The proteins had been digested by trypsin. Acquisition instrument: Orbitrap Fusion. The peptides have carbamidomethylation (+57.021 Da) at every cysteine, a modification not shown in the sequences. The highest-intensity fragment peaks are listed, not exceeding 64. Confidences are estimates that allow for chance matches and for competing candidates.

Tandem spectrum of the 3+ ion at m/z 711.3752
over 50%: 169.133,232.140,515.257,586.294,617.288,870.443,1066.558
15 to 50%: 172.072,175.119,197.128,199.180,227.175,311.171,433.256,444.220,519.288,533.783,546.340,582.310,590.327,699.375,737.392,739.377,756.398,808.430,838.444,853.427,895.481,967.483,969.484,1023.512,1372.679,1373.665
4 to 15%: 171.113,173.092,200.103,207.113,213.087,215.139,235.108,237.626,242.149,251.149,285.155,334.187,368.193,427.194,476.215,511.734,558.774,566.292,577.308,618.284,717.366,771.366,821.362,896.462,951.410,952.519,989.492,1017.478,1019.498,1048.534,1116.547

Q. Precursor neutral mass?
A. 2131.104 Da, calculated as (m/z − 1.00728) × 3.

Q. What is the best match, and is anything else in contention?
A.
#1 VPVHIYEIDPVNGLAAPDGR | high

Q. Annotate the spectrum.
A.
169.133: a2
171.113: int(GL)
172.072: int(NG)
175.119: y1
197.128: b2
213.087: int(DP)
232.140: y2
242.149: int(GLA)
251.149: int(HI)
285.155: int(NGL)
311.171: int(PVN)
334.187: int(PVH)
368.193: int(PVNG)
427.194: y4-NH3
433.256: b4
444.220: y4
515.257: y5
533.783: b9++
546.340: b5
582.310: b10++
586.294: y6
699.375: y7
739.377: y8-NH3
756.398: y8
838.444: b7
870.443: y9
1066.558: b9
Likely co-fragmented peptide: VPDSPPMSASAAQSAFASVSAR, charge 3, m/z 712.01; its peaks: y5 519.288, y6 590.327, y7 737.392, y8 808.430